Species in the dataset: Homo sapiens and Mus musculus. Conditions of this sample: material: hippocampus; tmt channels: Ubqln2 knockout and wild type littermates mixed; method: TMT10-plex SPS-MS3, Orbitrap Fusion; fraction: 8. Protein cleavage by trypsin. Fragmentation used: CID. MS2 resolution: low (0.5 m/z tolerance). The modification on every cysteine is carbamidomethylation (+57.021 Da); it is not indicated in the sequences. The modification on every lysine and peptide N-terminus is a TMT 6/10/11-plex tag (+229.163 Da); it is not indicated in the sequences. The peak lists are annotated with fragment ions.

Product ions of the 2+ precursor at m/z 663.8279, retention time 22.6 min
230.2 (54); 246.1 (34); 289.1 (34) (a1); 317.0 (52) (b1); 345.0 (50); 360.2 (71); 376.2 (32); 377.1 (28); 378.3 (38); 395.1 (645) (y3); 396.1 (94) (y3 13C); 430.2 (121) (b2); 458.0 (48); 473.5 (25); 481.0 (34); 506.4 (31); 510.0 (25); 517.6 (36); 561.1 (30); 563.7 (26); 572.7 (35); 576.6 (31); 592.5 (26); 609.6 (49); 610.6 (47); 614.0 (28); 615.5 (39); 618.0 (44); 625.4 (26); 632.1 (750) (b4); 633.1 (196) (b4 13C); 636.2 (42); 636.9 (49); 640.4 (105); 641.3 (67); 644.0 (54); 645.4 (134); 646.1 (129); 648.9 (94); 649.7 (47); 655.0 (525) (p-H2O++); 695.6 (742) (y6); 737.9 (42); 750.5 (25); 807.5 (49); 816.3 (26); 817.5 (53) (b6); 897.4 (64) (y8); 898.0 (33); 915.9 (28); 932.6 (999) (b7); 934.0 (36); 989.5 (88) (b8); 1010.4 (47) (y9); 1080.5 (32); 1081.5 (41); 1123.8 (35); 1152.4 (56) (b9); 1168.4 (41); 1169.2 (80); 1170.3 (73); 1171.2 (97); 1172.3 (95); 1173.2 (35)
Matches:
1. SLSDGQDGYR (confident, 99%)
Modifications: only the fixed ones | Molecular formula: C52[13C]4H88N15[15N]O21 | Calculated monoisotopic mass: 1325.6414 Da | Precursor error: -0.2 ppm | Intensity explained: 65% | Bond coverage: 7 of 9 | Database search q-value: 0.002 | Protein: Semaphorin-4G (Sema4g, Q9WUH7) | Position in protein: 600-609